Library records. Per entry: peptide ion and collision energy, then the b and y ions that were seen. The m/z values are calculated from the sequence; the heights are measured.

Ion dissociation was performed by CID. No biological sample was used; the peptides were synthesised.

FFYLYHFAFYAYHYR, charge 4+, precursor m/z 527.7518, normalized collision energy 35
<pre>
m/z 734.355 intensidad 999 "b5"
m/z 510.240 intensidad 435 "y7++"
m/z 513.239 intensidad 408 "y11+++"
m/z 295.144 intensidad 206 "b2"
m/z 769.354 intensidad 160 "y11++"
m/z 619.293 intensidad 126 "y9++"
m/z 687.823 intensidad 86 "y10++"
m/z 475.241 intensidad 79 "y3"
m/z 458.884 intensidad 77 "y10+++"
m/z 545.759 intensidad 60 "y8++"
m/z 458.207 intensidad 57 "b3"
m/z 638.305 intensidad 56 "y4"
m/z 735.848 intensidad 51 "b11++"
m/z 825.896 intensidad 47 "y12++"
m/z 436.706 intensidad 44 "y6++"
m/z 709.342 intensidad 40 "y5"
m/z 355.174 intensidad 37 "y5++"
m/z 413.198 intensidad 29 "y9+++"
m/z 571.292 intensidad 28 "b4"
m/z 700.329 intensidad 25 "b10++"
m/z 338.182 intensidad 24 "y2"
m/z 340.496 intensidad 24 "y7+++"
m/z 436.211 intensidad 21 "b6++"
m/z 907.428 intensidad 17 "y13++"
m/z 175.119 intensidad 16 "y1"
m/z 319.656 intensidad 15 "y4++"
m/z 238.124 intensidad 14 "y3++"
m/z 364.175 intensidad 14 "y8+++"
m/z 159.085 intensidad 13 "y3+++"
m/z 872.405 intensidad 12 "y6"
m/z 1090.510 intensidad 10 "y8"
m/z 213.440 intensidad 8 "y4+++"
m/z 645.296 intensidad 7 "b14+++"
m/z 1237.579 intensidad 5 "y9"
m/z 871.414 intensidad 4 "b6"
m/z 817.379 intensidad 4 "b12++"
m/z 1019.473 intensidad 4 "y7"
m/z 291.473 intensidad 4 "y6+++"
m/z 237.119 intensidad 3 "y5+++"
m/z 967.440 intensidad 2 "b14++"
m/z 1089.519 intensidad 2 "b8"
m/z 1236.588 intensidad 1 "b9"
</pre>

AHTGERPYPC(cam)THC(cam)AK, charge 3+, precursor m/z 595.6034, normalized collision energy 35
<pre>
m/z 788.853 intensidad 999 "y13++"
m/z 738.330 intensidad 419 "y12++"
m/z 209.103 intensidad 172 "b2"
m/z 437.189 intensidad 37 "y7++"
m/z 310.151 intensidad 32 "b3"
m/z 645.298 intensidad 28 "y10++"
m/z 784.330 intensidad 24 "b13++"
m/z 819.849 intensidad 20 "b14++"
m/z 456.720 intensidad 15 "b8++"
m/z 709.819 intensidad 15 "y11++"
m/z 378.181 intensidad 15 "y3"
m/z 704.315 intensidad 13 "b12++"
m/z 326.662 intensidad 12 "b6++"
m/z 873.371 intensidad 12 "y7"
m/z 776.318 intensidad 10 "y6"
m/z 912.432 intensidad 8 "b8"
m/z 515.240 intensidad 7 "y4"
m/z 1133.487 intensidad 6 "y9"
m/z 616.287 intensidad 6 "y5"
m/z 505.246 intensidad 6 "b9++"
m/z 496.215 intensidad 6 "b5"
m/z 635.785 intensidad 4 "b11++"
m/z 518.721 intensidad 4 "y8++"
m/z 857.383 intensidad 4 "y14++"
m/z 367.172 intensidad 3 "b4"
m/z 218.150 intensidad 3 "y2"
m/z 749.369 intensidad 2 "b7"
m/z 652.316 intensidad 1 "b6"
m/z 258.123 intensidad 1 "y4++"
m/z 1270.563 intensidad 1 "b11"
m/z 184.090 intensidad 1 "b4++"
</pre>

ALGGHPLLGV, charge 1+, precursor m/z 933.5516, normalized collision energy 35
<pre>
m/z 759.451 intensidad 999 "b8"
m/z 436.230 intensidad 341 "b5"
m/z 646.367 intensidad 311 "b7"
m/z 816.473 intensidad 290 "b9"
m/z 498.329 intensidad 257 "y5"
m/z 749.430 intensidad 114 "y8"
m/z 533.283 intensidad 40 "b6"
m/z 692.409 intensidad 29 "y7"
m/z 635.388 intensidad 28 "y6"
m/z 862.515 intensidad 15 "y9"
m/z 288.192 intensidad 12 "y3"
m/z 401.276 intensidad 8 "y4"
m/z 299.171 intensidad 1 "b4"
</pre>